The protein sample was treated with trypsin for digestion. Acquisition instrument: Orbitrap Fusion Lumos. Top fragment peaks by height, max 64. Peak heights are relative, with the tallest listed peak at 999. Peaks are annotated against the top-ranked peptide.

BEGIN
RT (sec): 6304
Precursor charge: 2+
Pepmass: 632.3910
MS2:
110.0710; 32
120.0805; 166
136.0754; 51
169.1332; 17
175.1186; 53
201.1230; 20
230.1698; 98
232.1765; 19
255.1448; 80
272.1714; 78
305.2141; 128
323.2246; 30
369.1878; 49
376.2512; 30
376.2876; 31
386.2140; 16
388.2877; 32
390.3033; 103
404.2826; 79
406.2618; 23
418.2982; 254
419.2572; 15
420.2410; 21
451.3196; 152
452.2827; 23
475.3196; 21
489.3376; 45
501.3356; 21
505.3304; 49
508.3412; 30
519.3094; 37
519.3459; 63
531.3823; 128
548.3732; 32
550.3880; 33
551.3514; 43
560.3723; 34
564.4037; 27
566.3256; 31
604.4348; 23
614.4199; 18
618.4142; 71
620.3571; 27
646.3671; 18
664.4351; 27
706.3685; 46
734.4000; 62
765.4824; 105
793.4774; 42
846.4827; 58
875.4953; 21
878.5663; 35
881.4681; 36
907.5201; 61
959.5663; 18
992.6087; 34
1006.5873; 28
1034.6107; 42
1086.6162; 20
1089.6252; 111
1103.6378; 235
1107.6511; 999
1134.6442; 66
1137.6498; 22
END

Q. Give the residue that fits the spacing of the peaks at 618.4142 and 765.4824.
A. Delta = 147.0682; match: phenylalanine (F) (residue mass 147.0684).

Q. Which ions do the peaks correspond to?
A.
m/z 175.1186: y1
m/z 272.1714: y2
m/z 386.2140: y3
m/z 646.3671: y5
m/z 846.4827: y7
m/z 418.2982: b1
m/z 505.3304: b2
m/z 618.4142: b3
m/z 765.4824: b4
m/z 878.5663: b5
m/z 992.6087: b6
m/z 255.1448: y2-NH3
m/z 369.1878: y3-NH3
m/z 390.3033: a1
m/z 120.0805: F immonium
m/z 305.2141: intact tag

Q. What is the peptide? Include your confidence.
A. [+304.2071]-LSLFLNPR
Certainty: 99%
Other contenders: -

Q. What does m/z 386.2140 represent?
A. You are looking at y3 at m/z 386.2140, which corresponds to the last 3 residues (NPR), charge 1+.

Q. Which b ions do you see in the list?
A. b1, b2, b3, b4, b5 and b6.

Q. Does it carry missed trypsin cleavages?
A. No missed sites.